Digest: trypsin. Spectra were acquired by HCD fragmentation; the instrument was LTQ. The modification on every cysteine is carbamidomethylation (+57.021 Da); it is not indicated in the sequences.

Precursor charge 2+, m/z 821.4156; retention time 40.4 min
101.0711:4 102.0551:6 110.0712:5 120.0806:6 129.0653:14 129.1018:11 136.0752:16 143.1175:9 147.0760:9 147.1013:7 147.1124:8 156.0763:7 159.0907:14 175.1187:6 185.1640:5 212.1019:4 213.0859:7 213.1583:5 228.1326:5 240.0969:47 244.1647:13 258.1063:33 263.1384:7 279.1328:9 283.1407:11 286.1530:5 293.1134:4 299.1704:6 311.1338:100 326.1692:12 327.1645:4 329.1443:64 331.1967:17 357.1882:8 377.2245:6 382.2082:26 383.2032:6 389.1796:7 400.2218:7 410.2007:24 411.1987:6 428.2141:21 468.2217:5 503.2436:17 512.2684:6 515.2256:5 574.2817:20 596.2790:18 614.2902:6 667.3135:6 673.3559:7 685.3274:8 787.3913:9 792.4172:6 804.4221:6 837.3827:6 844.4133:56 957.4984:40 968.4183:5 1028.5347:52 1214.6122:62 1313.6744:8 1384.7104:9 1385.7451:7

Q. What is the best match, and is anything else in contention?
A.
* EQAVWALGNVAGDSPK, 99%

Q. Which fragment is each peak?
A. 101.07 Imm-Q | 102.06 a1 | 129.07 AG internal | 129.10 y1-H2O | 147.11 y1 | 159.09 Imm-W | 228.13 VAG internal | 240.10 b2-H2O | 244.16 y2 | 258.11 b2 | 286.15 VW internal | 299.17 QAV internal | 311.13 b3-H2O | 329.14 b3 | 331.20 y3 | 357.19 AVW internal | 410.20 b4-H2O | 428.21 b4 | 503.24 y5 | 574.28 y6 | 596.28 b5-H2O | 614.29 b5 | 667.31 b6-H2O | 673.36 y7 | 685.33 b6 | 787.39 y8 | 844.41 y9 | 957.50 y10 | 1028.53 y11 | 1214.61 y12 | 1313.67 y13 | 1384.71 y14